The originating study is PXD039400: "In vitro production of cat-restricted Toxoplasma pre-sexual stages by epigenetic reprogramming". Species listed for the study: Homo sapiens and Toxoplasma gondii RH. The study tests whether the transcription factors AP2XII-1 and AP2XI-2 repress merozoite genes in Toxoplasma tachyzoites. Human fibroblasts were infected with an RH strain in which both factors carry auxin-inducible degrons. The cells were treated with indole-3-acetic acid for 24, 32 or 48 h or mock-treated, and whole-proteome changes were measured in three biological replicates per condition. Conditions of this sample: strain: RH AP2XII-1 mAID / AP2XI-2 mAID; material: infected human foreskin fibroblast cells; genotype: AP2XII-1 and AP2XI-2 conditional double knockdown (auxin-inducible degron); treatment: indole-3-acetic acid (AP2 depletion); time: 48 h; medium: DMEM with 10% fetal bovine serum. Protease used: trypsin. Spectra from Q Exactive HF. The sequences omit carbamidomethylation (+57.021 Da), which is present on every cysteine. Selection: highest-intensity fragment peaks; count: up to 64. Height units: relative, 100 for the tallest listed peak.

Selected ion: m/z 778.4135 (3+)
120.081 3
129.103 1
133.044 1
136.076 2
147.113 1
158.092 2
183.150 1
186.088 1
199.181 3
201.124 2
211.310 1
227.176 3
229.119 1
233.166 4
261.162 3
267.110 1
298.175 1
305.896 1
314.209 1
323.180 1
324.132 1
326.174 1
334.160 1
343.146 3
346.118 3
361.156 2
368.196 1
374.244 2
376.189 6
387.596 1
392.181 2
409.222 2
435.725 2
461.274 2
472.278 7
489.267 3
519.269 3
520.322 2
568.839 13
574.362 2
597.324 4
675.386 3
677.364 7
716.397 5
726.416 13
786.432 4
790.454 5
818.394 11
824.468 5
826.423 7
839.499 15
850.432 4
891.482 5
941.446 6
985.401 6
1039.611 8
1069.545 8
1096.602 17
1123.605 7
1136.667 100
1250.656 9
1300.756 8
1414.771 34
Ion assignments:
  120.081 F immonium
  129.103 y1-H2O
  133.044 C(cam) immonium
  136.076 Y immonium
  147.113 y1
  158.092 a2
  186.088 b2
  199.181 int LL-CO
  201.124 int SL
  227.176 int LL
  229.119 int LD
  233.166 int LF-CO
  261.162 int LF
  267.110 int HE
  298.175 int PSI
  314.209 int SLL
  343.146 int CSL-H2O
  346.118 b3
  361.156 int CSL
  374.244 int LLF
  376.189 int FLD
  392.181 int LDY
  461.274 int SLLF
  568.839 y10^2
  677.364 int PSILHE
  726.416 y6
  839.499 y7
  1039.611 y9
  1136.667 y10
  1414.771 y12
Potential peptides:
1. NACSLLFLDYPSILHELTVK (probable, 90%)
Modified residues: only the fixed ones
Chemical formula: C107H169N25O31S
Calculated mass: 2332.2137 Da
Mass error: +2.1 ppm
Explained intensity: 62%
Cleavages seen: 8 of 19
Protein match: Myosin-D (Q9XYF6)
Position in protein: 389-408
Observed mass: 2332.219 Da
Order taken from the database: N1-A2, S4-L8, D9-Y10, S12-I13, H15-V19